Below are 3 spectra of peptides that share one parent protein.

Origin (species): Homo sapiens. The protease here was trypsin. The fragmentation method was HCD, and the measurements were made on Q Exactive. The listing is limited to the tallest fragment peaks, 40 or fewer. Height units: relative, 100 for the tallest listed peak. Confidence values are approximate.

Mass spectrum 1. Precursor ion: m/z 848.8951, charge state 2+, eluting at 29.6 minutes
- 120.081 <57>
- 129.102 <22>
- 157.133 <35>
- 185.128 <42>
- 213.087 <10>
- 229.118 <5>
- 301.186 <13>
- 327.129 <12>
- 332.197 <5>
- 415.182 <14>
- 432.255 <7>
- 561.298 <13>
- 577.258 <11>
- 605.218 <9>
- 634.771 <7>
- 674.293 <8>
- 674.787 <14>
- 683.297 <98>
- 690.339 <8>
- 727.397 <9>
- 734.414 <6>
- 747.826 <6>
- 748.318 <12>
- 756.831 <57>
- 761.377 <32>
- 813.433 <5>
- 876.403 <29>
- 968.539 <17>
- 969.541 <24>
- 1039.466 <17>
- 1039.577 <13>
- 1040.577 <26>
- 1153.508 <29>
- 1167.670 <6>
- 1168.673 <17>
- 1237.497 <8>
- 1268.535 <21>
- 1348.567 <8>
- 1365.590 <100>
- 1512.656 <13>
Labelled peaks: 432.255 = y3 | 561.298 = y4 | 690.339 = y5 | 761.377 = y6 | 876.403 = y7 | 1039.466 = y8 | 1153.508 = y9 | 577.258 = y9++ | 1268.535 = y10 | 634.771 = y10++ | 1365.590 = y11 | 683.297 = y11++ | 1512.656 = y12 | 756.831 = y12++ | 185.128 = b2 | 332.197 = b3 | 129.102 = y1-H2O | 1348.567 = y11-NH3 | 674.293 = y11-H2O++ | 674.787 = y11-NH3++ | 747.826 = y12-H2O++ | 748.318 = y12-NH3++ | 157.133 = a2 | 213.087 = internal-PD | 327.129 = internal-PDN | 605.218 = internal-PDNYD | 120.081 = Imm-F
Plausible peptides:
  AIFPDNYDAEEREK - 99%

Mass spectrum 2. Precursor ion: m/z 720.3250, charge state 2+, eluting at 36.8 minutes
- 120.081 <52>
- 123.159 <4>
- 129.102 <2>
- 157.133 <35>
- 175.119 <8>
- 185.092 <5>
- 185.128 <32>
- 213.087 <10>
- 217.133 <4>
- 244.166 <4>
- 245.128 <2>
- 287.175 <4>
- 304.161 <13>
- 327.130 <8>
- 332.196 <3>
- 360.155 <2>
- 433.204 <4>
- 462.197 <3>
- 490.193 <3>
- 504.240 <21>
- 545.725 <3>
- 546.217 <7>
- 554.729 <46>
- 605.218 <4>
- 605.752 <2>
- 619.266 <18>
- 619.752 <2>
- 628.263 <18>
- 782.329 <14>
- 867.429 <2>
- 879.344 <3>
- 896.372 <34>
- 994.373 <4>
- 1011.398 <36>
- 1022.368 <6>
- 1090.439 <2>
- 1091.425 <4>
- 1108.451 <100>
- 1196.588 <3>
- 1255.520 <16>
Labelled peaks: 175.119 = y1 | 304.161 = y2 | 433.204 = y3 | 504.240 = y4 | 619.266 = y5 | 782.329 = y6 | 896.372 = y7 | 1011.398 = y8 | 1108.451 = y9 | 554.729 = y9++ | 1255.520 = y10 | 628.263 = y10++ | 185.128 = b2 | 332.196 = b3 | 879.344 = y7-NH3 | 994.373 = y8-NH3 | 1090.439 = y9-H2O | 1091.425 = y9-NH3 | 545.725 = y9-H2O++ | 546.217 = y9-NH3++ | 619.752 = y10-NH3++ | 157.133 = a2 | 185.092 = internal-PD-CO | 213.087 = internal-PD | 217.133 = internal-FP-CO | 245.128 = internal-FP | 327.130 = internal-PDN | 360.155 = internal-FPD | 490.193 = internal-PDNY | 605.218 = internal-PDNYD | 120.081 = Imm-F
Plausible peptides:
  AIFPDNYDAEER - 99%

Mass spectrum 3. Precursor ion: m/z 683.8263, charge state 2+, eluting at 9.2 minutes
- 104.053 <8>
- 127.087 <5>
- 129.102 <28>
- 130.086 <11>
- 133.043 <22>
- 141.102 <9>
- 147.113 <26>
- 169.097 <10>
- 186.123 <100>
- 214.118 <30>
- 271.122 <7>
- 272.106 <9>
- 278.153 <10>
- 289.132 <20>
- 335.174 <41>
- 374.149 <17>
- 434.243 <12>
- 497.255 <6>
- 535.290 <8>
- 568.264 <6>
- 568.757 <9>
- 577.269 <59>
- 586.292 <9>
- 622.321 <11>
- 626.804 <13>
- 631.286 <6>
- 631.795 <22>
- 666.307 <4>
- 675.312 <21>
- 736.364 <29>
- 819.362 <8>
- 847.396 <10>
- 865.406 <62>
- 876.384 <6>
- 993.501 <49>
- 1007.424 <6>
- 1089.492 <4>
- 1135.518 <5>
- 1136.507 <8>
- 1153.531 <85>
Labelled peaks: 147.113 = y1 | 278.153 = y2 | 335.174 = y3 | 434.243 = y4 | 535.290 = y5 | 622.321 = y6 | 736.364 = y7 | 865.406 = y8 | 993.501 = y9 | 497.255 = y9++ | 1153.531 = y10 | 577.269 = y10++ | 626.804 = y11++ | 214.118 = b2 | 374.149 = b3 | 631.286 = b5 | 1089.492 = b10 | 129.102 = y1-H2O | 130.086 = y1-NH3 | 847.396 = y8-H2O | 1135.518 = y10-H2O | 1136.507 = y10-NH3 | 568.264 = y10-H2O++ | 568.757 = y10-NH3++ | 186.123 = a2 | 675.312 = precursor-NH3++ | 289.132 = internal-C(+57.02)K | 104.053 = Imm-M | 133.043 = Imm-C(cam)
Plausible peptides:
  NVC(+57.02)KENSTVGMK - 99%

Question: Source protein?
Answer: Inactive ADP-ribosyltransferase ARH2 (ADPRHL1, Q8NDY3).

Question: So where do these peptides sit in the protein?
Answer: NVCKENSTVGMK (21-32), AIFPDNYDAEER (245-256), AIFPDNYDAEEREK (245-258).

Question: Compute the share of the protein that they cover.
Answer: Out of 354 residues, 26; that is 7%.